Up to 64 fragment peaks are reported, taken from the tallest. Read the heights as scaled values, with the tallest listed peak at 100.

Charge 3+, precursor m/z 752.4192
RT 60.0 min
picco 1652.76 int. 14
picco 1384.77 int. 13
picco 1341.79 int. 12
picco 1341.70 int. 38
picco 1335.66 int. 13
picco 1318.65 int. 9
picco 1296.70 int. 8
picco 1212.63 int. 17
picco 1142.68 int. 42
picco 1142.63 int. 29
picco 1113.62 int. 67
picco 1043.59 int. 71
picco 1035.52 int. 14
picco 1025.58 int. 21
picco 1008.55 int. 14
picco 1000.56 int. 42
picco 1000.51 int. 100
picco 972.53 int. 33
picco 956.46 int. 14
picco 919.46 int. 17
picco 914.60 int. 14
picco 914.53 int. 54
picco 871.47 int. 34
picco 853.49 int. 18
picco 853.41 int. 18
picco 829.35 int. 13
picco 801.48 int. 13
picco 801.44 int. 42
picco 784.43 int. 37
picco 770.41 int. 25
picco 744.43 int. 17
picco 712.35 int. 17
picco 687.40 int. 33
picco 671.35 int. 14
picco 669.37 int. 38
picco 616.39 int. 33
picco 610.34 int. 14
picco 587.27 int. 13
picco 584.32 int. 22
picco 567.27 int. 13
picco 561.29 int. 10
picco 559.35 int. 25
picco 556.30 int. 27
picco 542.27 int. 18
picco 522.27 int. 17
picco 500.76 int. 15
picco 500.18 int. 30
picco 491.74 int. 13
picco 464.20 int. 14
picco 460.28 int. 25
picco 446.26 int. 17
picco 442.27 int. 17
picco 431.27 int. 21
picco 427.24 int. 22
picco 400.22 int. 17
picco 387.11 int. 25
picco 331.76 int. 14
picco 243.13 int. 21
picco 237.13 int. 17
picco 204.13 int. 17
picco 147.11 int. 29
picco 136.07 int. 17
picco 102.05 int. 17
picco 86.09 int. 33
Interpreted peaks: 86.09 [immonium L/I], 147.11 [y1], 243.13 [b4²⁺], 427.24 [b8-H2O²⁺], 442.27 [y4-H2O], 460.28 [y4], 491.74 [b9-H2O²⁺], 500.76 [b9²⁺], 522.27 [y10²⁺], 556.30 [b5], 559.35 [y5], 616.39 [y6], 669.37 [b6], 671.35 [b12²⁺], 687.40 [y7], 770.41 [b7], 784.43 [y8-NH3], 801.44 [y8], 871.47 [b8], 914.53 [y9], 1000.51 [b9], 1025.58 [y10-H2O], 1043.59 [y10], 1113.62 [b10], 1142.63 [y11], 1212.63 [b11], 1341.70 [b12], 1384.77 [y13]
Proposed sequence: ARQEAITTELVEINAGVEALK
Est. probability: 0.99
Elemental formula: C97H167N27O34
Error: +8.4 ppm
Share of listed intensity explained: 59%
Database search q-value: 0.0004

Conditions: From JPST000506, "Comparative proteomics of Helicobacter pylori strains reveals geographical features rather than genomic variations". Recorded for this sample: organism: Helicobacter pylori. Enzyme used for proteolysis: trypsin.